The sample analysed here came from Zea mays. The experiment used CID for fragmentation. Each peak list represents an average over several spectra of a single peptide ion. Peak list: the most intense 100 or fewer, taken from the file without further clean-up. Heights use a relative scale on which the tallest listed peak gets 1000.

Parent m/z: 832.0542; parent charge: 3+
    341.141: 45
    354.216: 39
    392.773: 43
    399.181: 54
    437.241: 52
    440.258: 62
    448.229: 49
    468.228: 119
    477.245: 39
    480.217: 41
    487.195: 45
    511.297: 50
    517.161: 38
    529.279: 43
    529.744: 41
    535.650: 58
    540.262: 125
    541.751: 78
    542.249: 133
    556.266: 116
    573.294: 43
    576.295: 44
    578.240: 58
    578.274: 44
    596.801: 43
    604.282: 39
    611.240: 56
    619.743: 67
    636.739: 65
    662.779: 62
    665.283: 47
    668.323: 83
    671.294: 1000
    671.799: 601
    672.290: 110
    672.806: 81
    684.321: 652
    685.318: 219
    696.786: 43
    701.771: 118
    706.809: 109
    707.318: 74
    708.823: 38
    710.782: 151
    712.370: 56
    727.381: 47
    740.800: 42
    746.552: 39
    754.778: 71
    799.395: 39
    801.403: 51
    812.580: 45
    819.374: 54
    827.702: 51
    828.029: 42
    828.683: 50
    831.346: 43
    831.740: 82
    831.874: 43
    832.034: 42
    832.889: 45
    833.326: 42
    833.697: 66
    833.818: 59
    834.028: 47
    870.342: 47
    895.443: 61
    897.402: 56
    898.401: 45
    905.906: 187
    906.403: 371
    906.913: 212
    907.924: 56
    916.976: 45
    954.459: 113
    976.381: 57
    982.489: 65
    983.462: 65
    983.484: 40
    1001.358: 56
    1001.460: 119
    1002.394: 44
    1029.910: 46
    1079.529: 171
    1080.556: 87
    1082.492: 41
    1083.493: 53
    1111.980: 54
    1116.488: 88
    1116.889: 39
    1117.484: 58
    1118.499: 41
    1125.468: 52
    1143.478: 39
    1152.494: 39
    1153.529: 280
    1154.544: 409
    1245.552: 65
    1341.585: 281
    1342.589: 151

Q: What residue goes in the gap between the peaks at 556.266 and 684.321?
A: The gap equals 128.055 and corresponds to glutamine (Q), which has a residue mass of 128.059.

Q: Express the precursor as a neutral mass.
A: That works out to 2493.141 Da: (m/z − 1.00728) × 3.

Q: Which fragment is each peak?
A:
437.241  y(3) +YVR
712.370  y(5) +FQ
799.395  y(6) +S
1001.460  y(8) +SD
1116.488  y(9) +D
1341.585  y(11) +PQ
671.294  y(11)++
706.809  y(12)++ +A
905.906  y(16)++
556.266  b(6)
684.321  b(7) +Q
1082.492  b(11)
1153.529  b(12) +A
897.402  y(7)-NH3
983.462  y(8)-H2O
662.779  y(11)-NH3++
832.034  prec+++
341.141  PQD internal
399.181  PTAE internal
671.799  y(11)++ isotope
672.290  y(11)++ 2nd isotope
685.318  b(7) isotope
707.318  y(12)++ isotope
898.401  y(7)-NH3 isotope
906.403  y(16)++ isotope
906.913  y(16)++ 2nd isotope
1083.493  b(11) isotope
1117.484  y(9) isotope
1118.499  y(9) 2nd isotope
1342.589  y(11) isotope

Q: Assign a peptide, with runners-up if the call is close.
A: PASTQAQPTAEAPQDSDSFQYVR
Posterior probability: 0.99

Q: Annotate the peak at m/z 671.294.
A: The ion at m/z 671.294 is y(11)++, corresponding to the last 11 residues (PQDSDSFQYVR), charge 2+.

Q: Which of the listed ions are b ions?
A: b6, b7, b11 and b12.